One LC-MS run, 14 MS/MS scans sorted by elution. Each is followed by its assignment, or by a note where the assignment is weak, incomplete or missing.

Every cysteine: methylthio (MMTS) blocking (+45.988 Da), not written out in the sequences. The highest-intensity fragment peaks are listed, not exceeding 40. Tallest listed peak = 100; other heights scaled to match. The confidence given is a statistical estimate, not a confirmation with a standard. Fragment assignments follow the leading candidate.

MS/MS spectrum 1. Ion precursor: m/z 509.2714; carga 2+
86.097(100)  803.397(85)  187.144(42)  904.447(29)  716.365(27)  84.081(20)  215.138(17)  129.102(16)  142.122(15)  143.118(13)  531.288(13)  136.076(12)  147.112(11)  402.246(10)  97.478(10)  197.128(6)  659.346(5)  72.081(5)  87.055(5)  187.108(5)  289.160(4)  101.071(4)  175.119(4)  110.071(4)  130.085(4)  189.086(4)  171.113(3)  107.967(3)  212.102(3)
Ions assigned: 86.097 imm. L/I, 87.055 imm. N, 101.071 imm. Q, 175.119 y1, 187.144 a2, 189.086 int(TS), 197.128 b2-H2O, 215.138 b2, 289.160 y2, 402.246 y3, 531.288 y4, 659.346 y5, 716.365 y6, 803.397 y7, 904.447 y8
Candidate peptides:
  ITSGQELNR (secure)

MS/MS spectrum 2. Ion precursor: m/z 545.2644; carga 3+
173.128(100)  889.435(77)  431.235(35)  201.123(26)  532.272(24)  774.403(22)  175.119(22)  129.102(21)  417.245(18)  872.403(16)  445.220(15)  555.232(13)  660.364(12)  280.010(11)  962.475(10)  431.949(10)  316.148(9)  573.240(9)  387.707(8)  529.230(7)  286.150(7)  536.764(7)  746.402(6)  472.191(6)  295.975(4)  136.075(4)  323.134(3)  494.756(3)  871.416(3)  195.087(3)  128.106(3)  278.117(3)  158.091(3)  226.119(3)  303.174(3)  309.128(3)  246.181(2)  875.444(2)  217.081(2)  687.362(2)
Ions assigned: 129.102 y1-H2O, 136.075 imm. Y, 195.087 b2, 246.181 y2, 278.117 b5-H2O^2, 309.128 b3, 472.191 b4, 555.232 b5-H2O, 573.240 b5, 746.402 y6, 875.444 y7, 962.475 y8
Candidate peptides:
  HGNYTVSEEQDKVK (probable)

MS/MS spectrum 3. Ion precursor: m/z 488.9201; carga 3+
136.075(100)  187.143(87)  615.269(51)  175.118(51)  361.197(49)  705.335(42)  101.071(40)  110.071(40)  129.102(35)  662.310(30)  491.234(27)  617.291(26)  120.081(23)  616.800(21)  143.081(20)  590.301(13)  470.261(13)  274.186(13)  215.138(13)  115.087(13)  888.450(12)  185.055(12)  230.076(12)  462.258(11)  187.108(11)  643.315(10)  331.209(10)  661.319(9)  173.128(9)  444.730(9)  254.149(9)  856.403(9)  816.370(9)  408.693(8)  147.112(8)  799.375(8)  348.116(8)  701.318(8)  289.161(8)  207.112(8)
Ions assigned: 101.071 imm. Q, 136.075 imm. Y, 175.118 y1, 187.143 a2, 215.138 b2, 274.186 y2, 444.730 y8^2, 616.800 y11-H2O^2, 617.291 b6-NH3, 888.450 y8
Candidate peptides:
  TIQAYGGEKNEVR (probable)

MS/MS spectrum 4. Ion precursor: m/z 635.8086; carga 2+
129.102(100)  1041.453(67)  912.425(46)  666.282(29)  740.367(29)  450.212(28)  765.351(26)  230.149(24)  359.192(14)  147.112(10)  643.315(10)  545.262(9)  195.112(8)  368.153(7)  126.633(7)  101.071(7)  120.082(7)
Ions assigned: 120.082 imm. F, 230.149 b2, 359.192 b3, 450.212 y4, 666.282 y6, 765.351 y7, 912.425 y8, 1041.453 y9
Candidate peptides:
  TKEFVTDGSMR (secure)

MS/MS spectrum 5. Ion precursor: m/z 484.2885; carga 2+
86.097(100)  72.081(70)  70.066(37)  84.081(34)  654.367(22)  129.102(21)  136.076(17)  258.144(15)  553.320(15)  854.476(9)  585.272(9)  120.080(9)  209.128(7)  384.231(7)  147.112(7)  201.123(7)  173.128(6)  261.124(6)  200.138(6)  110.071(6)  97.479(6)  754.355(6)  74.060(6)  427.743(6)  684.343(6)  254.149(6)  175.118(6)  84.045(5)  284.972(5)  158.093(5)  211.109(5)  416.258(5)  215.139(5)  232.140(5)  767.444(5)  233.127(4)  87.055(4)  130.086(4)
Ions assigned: 74.060 imm. T, 84.045 imm. Q-NH3, 86.097 imm. L/I, 110.071 imm. H, 158.093 y1-NH3, 173.128 a2, 175.118 y1, 201.123 b2, 384.231 y6^2, 416.258 y3, 427.743 y7^2, 553.320 y4, 654.367 y5, 767.444 y6, 854.476 y7
Candidate peptides:
  LSLTHQLR (secure)

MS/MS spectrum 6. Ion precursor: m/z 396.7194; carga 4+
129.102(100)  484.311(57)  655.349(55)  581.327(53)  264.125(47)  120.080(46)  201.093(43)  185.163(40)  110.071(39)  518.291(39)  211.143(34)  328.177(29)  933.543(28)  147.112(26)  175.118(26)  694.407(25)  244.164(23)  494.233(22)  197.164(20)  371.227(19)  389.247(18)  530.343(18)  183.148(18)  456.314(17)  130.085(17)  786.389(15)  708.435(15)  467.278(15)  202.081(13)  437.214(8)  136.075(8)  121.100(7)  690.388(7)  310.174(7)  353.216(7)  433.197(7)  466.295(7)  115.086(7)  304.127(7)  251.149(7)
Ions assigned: 110.071 imm. H, 175.118 y1, 328.177 y5^2, 353.216 b3-H2O, 371.227 b3, 389.247 y3, 437.214 y7^2, 456.314 a4, 466.295 b4-H2O, 484.311 b4, 494.233 y8^2, 518.291 y4, 655.349 y5, 694.407 b6-NH3, 786.389 y6
Candidate peptides:
  KLELINSMHETIR (secure)

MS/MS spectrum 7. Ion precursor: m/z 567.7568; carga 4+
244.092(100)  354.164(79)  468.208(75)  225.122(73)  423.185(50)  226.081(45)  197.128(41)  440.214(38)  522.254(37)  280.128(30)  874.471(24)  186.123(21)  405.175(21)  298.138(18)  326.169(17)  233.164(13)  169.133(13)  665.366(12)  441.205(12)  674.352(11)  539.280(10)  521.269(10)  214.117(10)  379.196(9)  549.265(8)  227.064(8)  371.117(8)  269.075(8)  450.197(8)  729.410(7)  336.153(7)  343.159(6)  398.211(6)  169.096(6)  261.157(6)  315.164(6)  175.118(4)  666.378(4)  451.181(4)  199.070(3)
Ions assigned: 261.157 y2, 269.075 a2, 398.211 y3, 665.366 y6
Candidate peptides:
  FCEGTYHLAGPM[Oxidation]YAGPLHNK (uncertain)

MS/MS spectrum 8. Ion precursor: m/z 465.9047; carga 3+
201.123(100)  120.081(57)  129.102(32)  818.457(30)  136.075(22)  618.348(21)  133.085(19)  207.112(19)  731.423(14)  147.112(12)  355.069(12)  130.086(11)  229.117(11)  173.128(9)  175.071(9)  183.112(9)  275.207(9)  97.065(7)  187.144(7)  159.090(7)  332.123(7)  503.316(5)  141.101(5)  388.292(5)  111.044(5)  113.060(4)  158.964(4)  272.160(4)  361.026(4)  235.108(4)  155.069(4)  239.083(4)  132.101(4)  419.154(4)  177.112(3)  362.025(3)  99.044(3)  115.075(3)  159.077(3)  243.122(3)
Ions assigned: 120.081 imm. F, 129.102 y1-H2O, 130.086 y1-NH3, 147.112 y1, 201.123 a2, 207.112 int(SF-CO), 229.117 b2, 235.108 int(SF), 275.207 y2, 388.292 y3, 503.316 y4, 618.348 y5, 731.423 y6, 818.457 y7
Candidate peptides:
  DLDSFSIDDLKK (secure)

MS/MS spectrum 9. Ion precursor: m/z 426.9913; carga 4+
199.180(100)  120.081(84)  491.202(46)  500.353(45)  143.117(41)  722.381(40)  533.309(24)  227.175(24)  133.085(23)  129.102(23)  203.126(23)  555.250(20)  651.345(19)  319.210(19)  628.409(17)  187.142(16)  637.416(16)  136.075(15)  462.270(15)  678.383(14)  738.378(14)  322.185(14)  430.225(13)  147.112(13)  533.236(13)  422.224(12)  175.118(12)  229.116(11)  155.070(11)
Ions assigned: 120.081 imm. F, 136.075 imm. Y, 175.118 y1, 322.185 y2, 430.225 y7^2, 462.270 b4, 533.309 b5, 651.345 y5, 722.381 y6
Candidate peptides:
  KYVAAIISHADTLFR (secure)

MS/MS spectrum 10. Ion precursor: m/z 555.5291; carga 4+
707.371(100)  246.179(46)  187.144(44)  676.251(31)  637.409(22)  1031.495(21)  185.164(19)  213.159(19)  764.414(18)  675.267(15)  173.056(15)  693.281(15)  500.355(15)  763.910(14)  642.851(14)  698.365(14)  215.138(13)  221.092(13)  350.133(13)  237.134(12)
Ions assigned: 187.144 int(TI-CO), 215.138 int(TI), 221.092 b2, 237.134 int(HV), 246.179 y2, 350.133 b3, 642.851 y11^2, 675.267 b7-H2O, 676.251 b7-NH3, 693.281 b7, 698.365 y12-H2O^2, 707.371 y12^2, 763.910 y13^2, 764.414 y13^2 13C
Candidate peptides:
  YGEAGNTIESELRDVTTHVK (probable)

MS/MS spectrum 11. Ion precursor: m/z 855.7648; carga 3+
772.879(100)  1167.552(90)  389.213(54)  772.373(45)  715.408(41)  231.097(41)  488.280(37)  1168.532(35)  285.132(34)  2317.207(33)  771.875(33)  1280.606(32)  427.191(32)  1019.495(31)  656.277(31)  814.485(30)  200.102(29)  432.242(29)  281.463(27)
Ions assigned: 285.132 b2, 389.213 y3, 488.280 y4, 656.277 b5, 715.408 y6, 814.485 y7
Candidate peptides:
  HFDQQKELYGDNYLVNLVNQK (probable)

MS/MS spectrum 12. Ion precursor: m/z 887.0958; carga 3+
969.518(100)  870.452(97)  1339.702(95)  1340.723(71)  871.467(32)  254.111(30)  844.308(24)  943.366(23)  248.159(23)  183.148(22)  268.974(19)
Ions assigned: 248.159 y2, 844.308 b8, 870.452 y8, 943.366 b9, 969.518 y9, 1339.702 y13
Candidate peptides:
  DGNNDAQEVYTLPSSVVSSTAYLTK (probable)

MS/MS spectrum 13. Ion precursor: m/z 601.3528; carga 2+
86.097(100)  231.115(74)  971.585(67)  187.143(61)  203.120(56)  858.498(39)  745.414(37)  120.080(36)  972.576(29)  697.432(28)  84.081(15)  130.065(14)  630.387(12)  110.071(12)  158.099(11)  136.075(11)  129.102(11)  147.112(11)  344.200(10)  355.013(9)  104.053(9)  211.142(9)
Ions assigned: 86.097 imm. L/I, 104.053 imm. M, 203.120 a2, 231.115 b2, 344.200 b3, 630.387 y5, 745.414 y6, 858.498 y7, 971.585 y8
Candidate peptides:
  MVLLDQLLTR (probable)

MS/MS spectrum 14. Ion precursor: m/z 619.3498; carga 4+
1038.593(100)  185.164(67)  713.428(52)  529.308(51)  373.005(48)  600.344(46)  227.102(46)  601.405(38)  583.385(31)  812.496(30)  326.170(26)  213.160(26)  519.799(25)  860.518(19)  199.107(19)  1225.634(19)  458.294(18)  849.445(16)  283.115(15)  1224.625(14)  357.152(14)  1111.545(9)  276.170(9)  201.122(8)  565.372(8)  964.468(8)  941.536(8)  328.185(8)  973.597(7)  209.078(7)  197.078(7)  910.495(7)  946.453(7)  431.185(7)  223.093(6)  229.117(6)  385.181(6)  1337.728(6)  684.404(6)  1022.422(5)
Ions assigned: 185.164 a2, 199.107 int(PE-CO), 201.122 int(LD-CO), 213.160 b2, 227.102 int(PE), 229.117 int(LD), 276.170 int(FK), 326.170 int(PEV), 328.185 b3, 519.799 y9^2, 529.308 y4, 600.344 y5, 713.428 y6, 812.496 y7, 941.536 y8, 1038.593 y9
Candidate peptides:
  VLDLFKPFESFLPEVIAPERK (probable)

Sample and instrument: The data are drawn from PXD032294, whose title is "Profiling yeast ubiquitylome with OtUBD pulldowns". The sample derives from Saccharomyces cerevisiae. Sample details: material: whole cell lysate, affinity pulldown eluate; medium: YPD; time: mid-exponential phase. The peptides come from proteins digested with trypsin. The instrument was Q Exactive.